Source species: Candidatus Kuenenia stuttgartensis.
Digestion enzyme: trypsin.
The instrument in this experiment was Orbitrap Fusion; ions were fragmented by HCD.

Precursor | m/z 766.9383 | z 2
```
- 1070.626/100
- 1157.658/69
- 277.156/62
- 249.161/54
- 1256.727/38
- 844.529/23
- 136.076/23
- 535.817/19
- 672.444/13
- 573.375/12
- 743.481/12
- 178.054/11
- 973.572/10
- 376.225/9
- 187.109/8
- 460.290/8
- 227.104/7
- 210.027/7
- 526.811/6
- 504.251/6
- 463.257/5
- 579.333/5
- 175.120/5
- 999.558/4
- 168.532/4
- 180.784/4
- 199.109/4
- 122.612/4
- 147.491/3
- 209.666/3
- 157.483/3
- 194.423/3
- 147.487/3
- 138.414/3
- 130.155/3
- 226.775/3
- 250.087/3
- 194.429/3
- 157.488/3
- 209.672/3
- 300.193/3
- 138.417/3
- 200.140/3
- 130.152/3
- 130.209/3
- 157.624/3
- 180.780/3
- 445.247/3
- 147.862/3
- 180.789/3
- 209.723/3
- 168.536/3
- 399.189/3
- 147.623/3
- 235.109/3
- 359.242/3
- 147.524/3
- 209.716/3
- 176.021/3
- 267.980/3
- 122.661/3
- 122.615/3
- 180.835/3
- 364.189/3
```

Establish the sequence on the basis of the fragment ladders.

A neutral mass of 1531.862 Da follows from the precursor at m/z 766.9383 with charge 2+.

y series, reading in from the C-terminus, initial value water plus a proton (19.018):
y1 175.120: +156.102 = R
y3 359.242: +184.122 = maybe A + L/I; order not shown
y4 460.290: +101.048 = T
y5 573.375: +113.085 = L/I
y6 672.444: +99.069 = V
y7 743.481: +71.037 = A
y8 844.529: +101.048 = T
y9 973.572: +129.043 = E
y10 1070.626: +97.054 = P
y11 1157.658: +87.032 = S
y12 1256.727: +99.069 = V
Remaining mass between the last y ion and MH+: 276.14 = maybe L/I + Y; order not shown

b series from the N-terminal end, starting value H+ (1.007):
b2 277.156: +276.149 = maybe L/I + Y; order not shown
b3 376.225: +99.069 = V
b4 463.257: +87.032 = S

Combined: [276.149 Da]VSPETAVLT[184.122 Da]R. These steps give only the mass of each gap. Any L could be I.

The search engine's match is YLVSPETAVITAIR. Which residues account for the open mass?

Gap 276.149 -> YL (276.147)
Gap 184.122 -> AI (184.121)
Calculated mass 1531.861 Da; observed 1531.862 Da.

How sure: 0.99
Marked peaks:
175.120	y1
359.242	y3
460.290	y4
573.375	y5
672.444	y6
743.481	y7
844.529	y8
973.572	y9
1070.626	y10
535.817	y10++
1157.658	y11
579.333	y11++
1256.727	y12
277.156	b2
376.225	b3
463.257	b4
526.811	y10-H2O++
445.247	b4-H2O
249.161	a2
187.109	internal VS
199.109	internal PE-CO
227.104	internal PE
300.193	internal LVS
399.189	internal PETA
136.076	imm(Y)